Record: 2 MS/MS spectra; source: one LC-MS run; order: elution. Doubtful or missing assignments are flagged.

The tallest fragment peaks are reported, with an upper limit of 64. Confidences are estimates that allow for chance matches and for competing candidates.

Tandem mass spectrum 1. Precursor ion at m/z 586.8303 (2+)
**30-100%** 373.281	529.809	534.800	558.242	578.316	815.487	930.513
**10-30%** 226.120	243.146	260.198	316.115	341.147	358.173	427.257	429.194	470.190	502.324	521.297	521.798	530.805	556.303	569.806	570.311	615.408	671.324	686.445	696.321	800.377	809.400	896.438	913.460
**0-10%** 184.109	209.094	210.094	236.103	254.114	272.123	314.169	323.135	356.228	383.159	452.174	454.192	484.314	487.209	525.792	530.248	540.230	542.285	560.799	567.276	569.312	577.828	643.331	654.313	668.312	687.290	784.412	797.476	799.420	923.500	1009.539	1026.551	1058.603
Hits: {"NSQEIVELLK": "very low, 35%", "something else": "moderate, 65%"}
Neutral mass: 1171.646 Da
Fragment annotation:
260.20 → y2
373.28 → y3
502.32 → y4
1058.60 → y9
529.81 → y9++
671.32 → b6
800.38 → b7
913.46 → b8
1026.55 → b9
484.31 → y4-H2O
521.30 → y9-NH3++
654.31 → b6-NH3
896.44 → b8-NH3
1009.54 → b9-NH3
577.83 → precursor-H2O++
578.32 → precursor-NH3++
521.80 → y9-NH3++ isotope

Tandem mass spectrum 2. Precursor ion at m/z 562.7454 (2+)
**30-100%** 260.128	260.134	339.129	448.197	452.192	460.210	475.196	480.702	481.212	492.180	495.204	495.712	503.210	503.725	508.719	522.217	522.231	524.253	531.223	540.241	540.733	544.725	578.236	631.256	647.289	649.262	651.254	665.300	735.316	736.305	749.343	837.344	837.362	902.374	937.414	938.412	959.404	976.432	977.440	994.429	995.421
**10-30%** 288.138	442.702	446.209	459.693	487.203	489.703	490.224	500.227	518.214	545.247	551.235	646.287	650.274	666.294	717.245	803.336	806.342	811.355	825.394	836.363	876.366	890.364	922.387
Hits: no confident match
Neutral mass: 1123.476 Da

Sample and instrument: organism=Acetivibrio thermocellus DSM 2360. Sample details: strain: DSM 2360; material: secretome; medium: MTC medium with cellobiose. Peptides were generated by digestion with trypsin. The spectra were recorded on timsTOF HT.